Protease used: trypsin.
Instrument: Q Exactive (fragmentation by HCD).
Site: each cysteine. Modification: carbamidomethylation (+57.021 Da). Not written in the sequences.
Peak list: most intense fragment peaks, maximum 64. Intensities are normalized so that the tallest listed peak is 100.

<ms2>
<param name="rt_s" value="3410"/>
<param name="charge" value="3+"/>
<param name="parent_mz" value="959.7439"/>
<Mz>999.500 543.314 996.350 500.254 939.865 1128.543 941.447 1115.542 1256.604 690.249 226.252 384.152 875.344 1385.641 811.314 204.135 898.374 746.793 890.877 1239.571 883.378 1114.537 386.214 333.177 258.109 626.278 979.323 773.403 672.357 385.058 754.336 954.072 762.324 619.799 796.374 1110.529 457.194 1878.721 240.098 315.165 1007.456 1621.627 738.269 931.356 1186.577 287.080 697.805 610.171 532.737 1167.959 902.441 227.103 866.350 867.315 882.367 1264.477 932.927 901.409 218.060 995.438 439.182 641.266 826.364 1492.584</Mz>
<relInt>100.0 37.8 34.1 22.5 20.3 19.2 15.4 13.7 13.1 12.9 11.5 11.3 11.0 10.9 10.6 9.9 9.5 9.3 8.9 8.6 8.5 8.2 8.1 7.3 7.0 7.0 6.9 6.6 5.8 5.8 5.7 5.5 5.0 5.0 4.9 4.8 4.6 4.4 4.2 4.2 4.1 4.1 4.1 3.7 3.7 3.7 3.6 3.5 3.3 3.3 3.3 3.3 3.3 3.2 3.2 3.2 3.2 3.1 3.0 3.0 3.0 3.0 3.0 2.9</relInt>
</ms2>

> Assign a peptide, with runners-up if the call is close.
CGS(+79.97)PQKEEPGNDLEQEPETEPIEGK
ID confidence: high

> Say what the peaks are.
999.500 (y9) | 543.314 (y5) | 996.350 (b8) | 500.254 (y9 2+) | 939.865 (b16 2+) | 1128.543 (y10) | 941.447 (y17 2+) | 1256.604 (y11) | 690.249 (b12 2+) | 384.152 (internal PGND) | 875.344 (b15 2+) | 1385.641 (y12) | 811.314 (b14 2+) | 204.135 (y2) | 898.374 (b8-H3PO4) | 746.793 (b13 2+) | 890.877 (b16-H3PO4 2+) | 1239.571 (y11-NH3) | 333.177 (y3) | 258.109 (internal EQ) | 626.278 (internal PGNDLE) | 979.323 (b8-NH3) | 773.403 (y7) | 672.357 (y6) | 385.058 (b3) | 954.072 (parent-NH3 3+) | 762.324 (b14-H3PO4 2+) | 619.799 (y11-H2O 2+) | 1110.529 (y10-H2O) | 457.194 (internal EPET) | 1878.721 (b16) | 240.098 (internal EQ-H2O) | 315.165 (y3-H2O) | 1621.627 (b14) | 738.269 (b6) | 931.356 (b16-NH3 2+) | 287.080 (b3-H3PO4) | 697.805 (b13-H3PO4 2+) | 610.171 (b5) | 1167.959 (b20 2+) | 902.441 (y8) | 227.103 (internal EP) | 867.315 (b7) | 1264.477 (b11) | 932.927 (y17-NH3 2+) | 218.060 (b2) | 641.266 (b12-H3PO4 2+) | 1492.584 (b13)

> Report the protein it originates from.
Midasin (MDN1, A0A1P8AUY4), residues 4802 to 4826; number of other genes with the same peptide: 7.